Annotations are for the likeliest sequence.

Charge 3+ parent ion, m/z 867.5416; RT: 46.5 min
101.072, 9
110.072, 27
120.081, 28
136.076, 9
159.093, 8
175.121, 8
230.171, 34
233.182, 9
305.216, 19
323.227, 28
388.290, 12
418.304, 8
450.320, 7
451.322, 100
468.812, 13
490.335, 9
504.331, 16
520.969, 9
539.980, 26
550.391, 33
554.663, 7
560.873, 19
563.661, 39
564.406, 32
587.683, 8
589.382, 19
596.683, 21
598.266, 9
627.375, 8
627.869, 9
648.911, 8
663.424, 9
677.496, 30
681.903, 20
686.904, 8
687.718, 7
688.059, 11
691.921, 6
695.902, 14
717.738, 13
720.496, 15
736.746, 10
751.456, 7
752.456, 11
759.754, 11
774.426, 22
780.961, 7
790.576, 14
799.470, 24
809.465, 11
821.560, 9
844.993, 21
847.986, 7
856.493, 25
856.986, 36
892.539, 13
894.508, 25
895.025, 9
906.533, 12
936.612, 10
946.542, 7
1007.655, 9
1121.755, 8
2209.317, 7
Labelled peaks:
| m/z | ion |
|---|---|
| 451.322 | y1 |
| 564.406 | y2 |
| 677.496 | y3 |
| 790.576 | y4 |
| 936.612 | b4 |
| 468.812 | b4^2+ |
| 1007.655 | b5 |
| 504.331 | b5^2+ |
| 560.873 | b6^2+ |
| 589.382 | b7^2+ |
| 799.470 | b11^2+ |
| 856.493 | b12^2+ |
| 120.081 | F immonium |
| 305.216 | intact tag |
Ranking:
- (tmtpro)-K(tmtpro)AGAALGFGTDNVILIK(tmtpro), very high
Mods: a TMTpro tag on the N-terminus, a TMTpro tag on K1 and a TMTpro tag on K17; Elemental formula: C101[13C]21H205N23[15N]6O31; Precursor error: +5.6 ppm; Backbone bonds with an ion: 10 of 16; Source protein: Glutamate decarboxylase 1 (Gad1, P48318); Taxon: Mus musculus; Order not shown by the fragments: K1-A4, F8-D11

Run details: The sample was prepared from Mus musculus. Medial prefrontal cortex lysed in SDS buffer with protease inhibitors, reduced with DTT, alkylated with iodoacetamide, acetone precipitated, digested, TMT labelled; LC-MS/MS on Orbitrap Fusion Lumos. Sample conditions: material: medial prefrontal cortex. The enzyme used for digestion was trypsin. The instrument used was Orbitrap Fusion Lumos.